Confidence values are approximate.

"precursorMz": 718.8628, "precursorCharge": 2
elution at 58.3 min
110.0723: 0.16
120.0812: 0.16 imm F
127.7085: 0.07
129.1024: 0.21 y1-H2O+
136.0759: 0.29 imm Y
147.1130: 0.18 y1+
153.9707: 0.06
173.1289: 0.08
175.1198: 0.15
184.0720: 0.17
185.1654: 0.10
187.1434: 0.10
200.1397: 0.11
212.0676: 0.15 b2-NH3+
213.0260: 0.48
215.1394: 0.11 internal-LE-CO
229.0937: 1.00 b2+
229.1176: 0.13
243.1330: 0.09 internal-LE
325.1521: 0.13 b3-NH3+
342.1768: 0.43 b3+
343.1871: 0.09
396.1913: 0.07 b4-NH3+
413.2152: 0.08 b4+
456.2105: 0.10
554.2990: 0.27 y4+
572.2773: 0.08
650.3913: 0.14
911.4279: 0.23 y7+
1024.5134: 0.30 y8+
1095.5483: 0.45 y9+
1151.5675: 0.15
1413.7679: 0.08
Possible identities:
* NNIALENNPFYK (0.99)
PTMs: none
Chemical formula: C65H97N17O20
Intensity explained: 65%
Bond coverage: 6 of 11
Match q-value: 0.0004
Species: Danio rerio
Neutral mass: 1435.711 Da

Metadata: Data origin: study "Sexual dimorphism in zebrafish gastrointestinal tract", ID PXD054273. Material from Danio rerio was analysed. Conditions of this sample: material: gastrointestinal tract. Peptides were generated by digestion with trypsin. The instrument was Q Exactive HF, and the fragmentation method was HCD.